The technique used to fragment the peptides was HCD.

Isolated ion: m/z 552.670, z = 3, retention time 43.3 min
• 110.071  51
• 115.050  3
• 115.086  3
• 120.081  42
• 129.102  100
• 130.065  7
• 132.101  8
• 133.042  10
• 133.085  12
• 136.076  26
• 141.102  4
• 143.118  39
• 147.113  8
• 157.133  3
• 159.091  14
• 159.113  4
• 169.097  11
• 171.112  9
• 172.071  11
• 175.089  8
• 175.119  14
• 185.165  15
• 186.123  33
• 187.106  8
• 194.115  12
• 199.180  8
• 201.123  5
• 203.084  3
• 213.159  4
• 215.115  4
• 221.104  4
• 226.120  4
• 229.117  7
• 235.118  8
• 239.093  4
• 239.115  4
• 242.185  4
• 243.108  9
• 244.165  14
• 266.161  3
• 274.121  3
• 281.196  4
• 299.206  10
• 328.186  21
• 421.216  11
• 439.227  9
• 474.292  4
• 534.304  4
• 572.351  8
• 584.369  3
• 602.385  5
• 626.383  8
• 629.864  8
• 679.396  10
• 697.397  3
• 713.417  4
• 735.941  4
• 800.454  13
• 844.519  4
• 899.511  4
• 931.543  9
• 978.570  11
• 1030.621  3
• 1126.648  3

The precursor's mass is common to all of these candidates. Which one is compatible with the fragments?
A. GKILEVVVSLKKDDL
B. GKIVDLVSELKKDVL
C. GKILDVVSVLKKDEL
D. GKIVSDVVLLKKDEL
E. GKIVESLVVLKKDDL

The peptide is GKIVDLVSELKKDVL (B).

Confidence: 99%
Fragment matches:
132.101  y1
141.102  b3-H2O^2+
169.097  b2-NH3
186.123  b2
213.159  y2-H2O
281.196  b3-H2O
299.206  b3
328.186  y3-H2O
474.292  y4
572.351  y10^2+
602.385  y5
626.383  b6
629.864  y11^2+
679.396  y12^2+
713.417  b13^2+
735.941  y13^2+
844.519  y7
931.543  y8